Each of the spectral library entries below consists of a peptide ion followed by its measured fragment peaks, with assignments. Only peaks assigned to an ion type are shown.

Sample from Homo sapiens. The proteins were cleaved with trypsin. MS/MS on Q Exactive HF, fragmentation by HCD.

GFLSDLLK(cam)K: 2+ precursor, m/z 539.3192
84.081 / 0.18 [K-NH3 immonium]
86.097 / 1.00 [L/I immonium]
120.081 / 0.41 [F immonium]
129.102 / 0.24 [y1-H2O+]
130.086 / 0.07 [y1-NH3+]
147.113 / 0.10 [y1+]
173.129 / 0.05 [int. LS-CO]
177.102 / 0.32 [a2+]
201.124 / 0.08 [int. LS]
205.097 / 0.16 [b2+]
316.151 / 0.05 [int. LSD]
318.182 / 0.04 [b3+]
332.227 / 0.10 [y2+]
558.395 / 0.04 [y4+]
673.424 / 0.05 [y5+]
760.453 / 0.24 [y6+]
873.538 / 0.11 [y7+]
Certainty: 90%